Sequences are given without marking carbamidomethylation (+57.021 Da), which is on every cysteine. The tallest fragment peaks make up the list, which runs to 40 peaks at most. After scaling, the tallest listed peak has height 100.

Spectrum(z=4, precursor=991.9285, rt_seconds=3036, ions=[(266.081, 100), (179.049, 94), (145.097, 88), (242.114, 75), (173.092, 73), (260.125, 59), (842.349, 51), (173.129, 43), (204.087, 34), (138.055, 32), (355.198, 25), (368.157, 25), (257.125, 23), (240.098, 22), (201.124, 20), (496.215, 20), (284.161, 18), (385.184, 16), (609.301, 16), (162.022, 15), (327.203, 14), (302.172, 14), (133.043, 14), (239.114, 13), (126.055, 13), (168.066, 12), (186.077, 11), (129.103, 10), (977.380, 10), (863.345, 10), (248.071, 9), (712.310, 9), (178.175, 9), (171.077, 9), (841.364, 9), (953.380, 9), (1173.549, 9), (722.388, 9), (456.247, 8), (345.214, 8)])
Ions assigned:
- 179.049: y1 +C
- 266.081: y2 +S
- 863.345: y7
- 977.380: y8 +N
- 173.092: b2 +TA
- 260.125: b3 +S
- 248.071: y2-H2O
- 242.114: b3-H2O
- 355.198: b4-H2O
- 456.247: b5-H2O
- 145.097: a2
- 173.129: int SL-CO
- 201.124: int SL
- 239.114: int HT
- 284.161: int SLT-H2O
- 302.172: int SLT
- 133.043: imm. C(cam)
Rank 1: TASLTSASSVDGSRPQPCAHSDSSEGMGQVNHTMEVSC 60%

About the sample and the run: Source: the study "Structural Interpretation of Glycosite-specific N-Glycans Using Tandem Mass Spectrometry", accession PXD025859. Experimental condition: organism: Mus musculus; material: brain; treatment: untreated; extract: MAX glycopeptide enrichment. Cleavage enzyme: trypsin. Peptides were fragmented with HCD and the spectra were recorded on Orbitrap Fusion Lumos.